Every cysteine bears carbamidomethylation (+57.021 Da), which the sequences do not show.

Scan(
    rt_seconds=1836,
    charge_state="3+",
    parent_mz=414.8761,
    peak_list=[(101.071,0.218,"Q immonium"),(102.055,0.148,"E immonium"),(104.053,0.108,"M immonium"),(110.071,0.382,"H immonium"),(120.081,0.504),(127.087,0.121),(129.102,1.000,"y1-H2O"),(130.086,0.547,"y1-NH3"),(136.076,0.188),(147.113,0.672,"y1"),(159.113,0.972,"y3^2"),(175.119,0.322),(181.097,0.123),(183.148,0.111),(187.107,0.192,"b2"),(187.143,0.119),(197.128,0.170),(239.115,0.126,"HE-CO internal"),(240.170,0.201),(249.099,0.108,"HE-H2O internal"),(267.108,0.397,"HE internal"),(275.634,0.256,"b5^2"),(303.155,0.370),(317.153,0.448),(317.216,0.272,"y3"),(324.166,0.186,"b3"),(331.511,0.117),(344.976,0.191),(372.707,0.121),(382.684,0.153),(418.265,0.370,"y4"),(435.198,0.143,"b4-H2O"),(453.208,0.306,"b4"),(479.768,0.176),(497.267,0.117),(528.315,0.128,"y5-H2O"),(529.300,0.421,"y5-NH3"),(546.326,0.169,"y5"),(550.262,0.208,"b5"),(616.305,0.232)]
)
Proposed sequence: SVHEPM[Oxidation]QTGLK
Assignment confidence: almost certain
Mods: oxidation on M6 | Chemical formula: C52H87N15O18S | Calculated monoisotopic mass: 1241.6074 Da | Mass error: -0.8 ppm | Intensity explained: 66% | Backbone bonds with an ion: 8 of 10 | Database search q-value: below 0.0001 | Source protein: ATP synthase subunit alpha, mitochondrial (ATPA, P26854) | Position in protein: 142-152 | Protein's organism: Marchantia polymorpha | Observed mass: 1241.606 Da | Order not shown by the fragments: S1-V2, G9-L10

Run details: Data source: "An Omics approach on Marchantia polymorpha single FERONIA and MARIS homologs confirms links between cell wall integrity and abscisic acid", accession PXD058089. Sample source (organism): Marchantia polymorpha. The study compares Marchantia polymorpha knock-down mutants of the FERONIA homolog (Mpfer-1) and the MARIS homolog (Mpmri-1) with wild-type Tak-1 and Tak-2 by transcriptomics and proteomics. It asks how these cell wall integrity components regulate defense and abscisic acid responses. Conditions of this sample: run type: fraction series; material: thallus with rhizoids; pooled conditions: Tak-1, Tak-2, Mpfer-1, Mpmri-1; extract: strong cation exchange fractionation; fraction: SCX fraction 8. enzyme=trypsin. The mass spectrometer used was Q Exactive Plus, with HCD as the fragmentation method.